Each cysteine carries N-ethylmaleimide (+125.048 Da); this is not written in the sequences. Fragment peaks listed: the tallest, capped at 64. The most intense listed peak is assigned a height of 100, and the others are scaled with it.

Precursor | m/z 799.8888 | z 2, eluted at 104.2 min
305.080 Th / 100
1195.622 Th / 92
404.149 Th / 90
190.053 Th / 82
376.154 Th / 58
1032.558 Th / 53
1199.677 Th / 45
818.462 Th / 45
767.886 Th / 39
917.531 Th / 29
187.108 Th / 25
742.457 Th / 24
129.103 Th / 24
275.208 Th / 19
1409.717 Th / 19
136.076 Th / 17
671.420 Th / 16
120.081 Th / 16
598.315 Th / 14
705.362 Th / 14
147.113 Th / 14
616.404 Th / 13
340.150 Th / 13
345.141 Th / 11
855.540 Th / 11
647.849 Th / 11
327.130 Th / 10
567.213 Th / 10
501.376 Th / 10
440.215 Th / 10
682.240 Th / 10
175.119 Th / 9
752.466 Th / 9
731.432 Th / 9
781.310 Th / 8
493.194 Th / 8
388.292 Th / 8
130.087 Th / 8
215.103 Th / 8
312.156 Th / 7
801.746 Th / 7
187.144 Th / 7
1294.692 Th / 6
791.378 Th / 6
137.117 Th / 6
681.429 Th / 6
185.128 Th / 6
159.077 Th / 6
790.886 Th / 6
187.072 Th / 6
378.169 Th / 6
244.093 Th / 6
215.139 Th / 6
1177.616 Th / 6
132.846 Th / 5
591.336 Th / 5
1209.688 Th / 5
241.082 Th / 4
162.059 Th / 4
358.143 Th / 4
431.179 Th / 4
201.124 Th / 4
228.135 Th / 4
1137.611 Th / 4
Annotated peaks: y1-H2O 129.103 | y1-NH3 130.087 | imm. Y 136.076 | y1 147.113 | a1 162.059 | int(VS) 187.108 | b1 190.053 | int(DV) 215.103 | b2-CH4SO 241.082 | y2 275.208 | b2 305.080 | b3-CH4SO 340.150 | a3 376.154 | int(DVY) 378.169 | y3 388.292 | b3 404.149 | int(SDDL) 431.179 | int(DVYD) 493.194 | y4 501.376 | b4 567.213 | y10++ 598.315 | y5 616.404 | y11++ 647.849 | b5 682.240 | y12++ 705.362 | y6 731.432 | prec-CH4SO++ 767.886 | b6 781.310 | prec-H2O++ 790.886 | prec-NH3++ 791.378 | y7 818.462 | y8 917.531 | y9 1032.558 | y10-H2O 1177.616 | y10 1195.622 | y11 1294.692 | y12 1409.717
Assignment: [+42.0106]-M[+15.9949]DVYDVSDDLIKK - 99%
Mods: acetylation on the N-terminus and oxidation on M1 | Matched intensity: 78% | Bonds covered: 12 of 12 | Residues the ladder does not order: none

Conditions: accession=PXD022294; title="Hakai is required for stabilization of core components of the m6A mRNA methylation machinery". The sample was obtained from Drosophila melanogaster. Sample conditions: strain: S2R+; material: cells; silac mix: Hakai knockdown (heavy) vs lacZ control knockdown (light), forward. Proteins were proteolysed with trypsin. Measured on Q Exactive Plus (HCD).